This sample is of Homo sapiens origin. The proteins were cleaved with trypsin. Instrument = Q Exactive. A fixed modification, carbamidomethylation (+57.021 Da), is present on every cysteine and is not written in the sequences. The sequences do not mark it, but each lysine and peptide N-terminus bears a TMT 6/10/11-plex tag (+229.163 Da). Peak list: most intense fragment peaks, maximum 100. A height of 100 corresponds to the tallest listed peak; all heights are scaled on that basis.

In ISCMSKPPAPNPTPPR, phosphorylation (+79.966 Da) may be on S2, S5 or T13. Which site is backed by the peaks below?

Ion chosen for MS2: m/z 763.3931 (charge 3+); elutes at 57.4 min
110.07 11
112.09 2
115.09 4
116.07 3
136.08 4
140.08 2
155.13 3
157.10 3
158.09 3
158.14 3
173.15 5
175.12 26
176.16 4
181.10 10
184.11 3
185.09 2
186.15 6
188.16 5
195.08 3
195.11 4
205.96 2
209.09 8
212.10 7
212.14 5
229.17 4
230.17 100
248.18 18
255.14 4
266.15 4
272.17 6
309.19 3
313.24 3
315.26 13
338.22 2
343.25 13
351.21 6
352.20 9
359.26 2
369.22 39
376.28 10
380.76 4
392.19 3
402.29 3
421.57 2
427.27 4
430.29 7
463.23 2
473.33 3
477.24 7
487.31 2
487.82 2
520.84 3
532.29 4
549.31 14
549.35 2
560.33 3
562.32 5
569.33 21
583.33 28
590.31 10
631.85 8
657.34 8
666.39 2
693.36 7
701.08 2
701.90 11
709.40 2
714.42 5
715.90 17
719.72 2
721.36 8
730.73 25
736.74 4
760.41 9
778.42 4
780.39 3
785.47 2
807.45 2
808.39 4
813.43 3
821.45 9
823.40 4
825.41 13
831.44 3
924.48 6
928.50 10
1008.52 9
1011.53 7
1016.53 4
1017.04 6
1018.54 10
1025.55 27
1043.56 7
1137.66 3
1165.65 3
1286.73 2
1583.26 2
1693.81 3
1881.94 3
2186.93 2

T13 accounts for b6++ at 583.33, b9++ at 715.90 and b11++ at 821.45, which S5 cannot do. Supporting ion data: b6++ at 583.33, b3 at 590.31 and b9++ at 715.90. Fit: T13, not S2. T13 is the site: ISCMSKPPAPNPT[Phospho]PPR.

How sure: almost certain, 99%
Peak labels:
* 112.09 = imm R-NH3
* 158.09 = y1-NH3
* 175.12 = y1
* 184.11 = PN-CO internal
* 195.11 = PP internal
* 212.10 = PN internal
* 230.17 = whole tag
* 255.14 = y2-NH3
* 266.15 = PPA internal
* 272.17 = y2
* 315.26 = a1
* 343.25 = b1
* 351.21 = y3-H2O
* 352.20 = y3-NH3
* 369.22 = y3
* 402.29 = a2
* 430.29 = b2
* 477.24 = PPAPN internal
* 549.31 = y5-H3PO4
* 562.32 = a3
* 583.33 = b6++
* 590.31 = b3
* 631.85 = b7++
* 693.36 = a4
* 715.90 = b9++
* 721.36 = b4
* 730.73 = prec-H3PO4+++
* 760.41 = y7-H3PO4
* 780.39 = a5
* 808.39 = b5
* 821.45 = b11++
* 831.44 = y8-H3PO4
* 924.48 = y15-H3PO4++
* 928.50 = y9-H3PO4
* 1025.55 = y10-H3PO4
* 1137.66 = a6
* 1165.65 = b6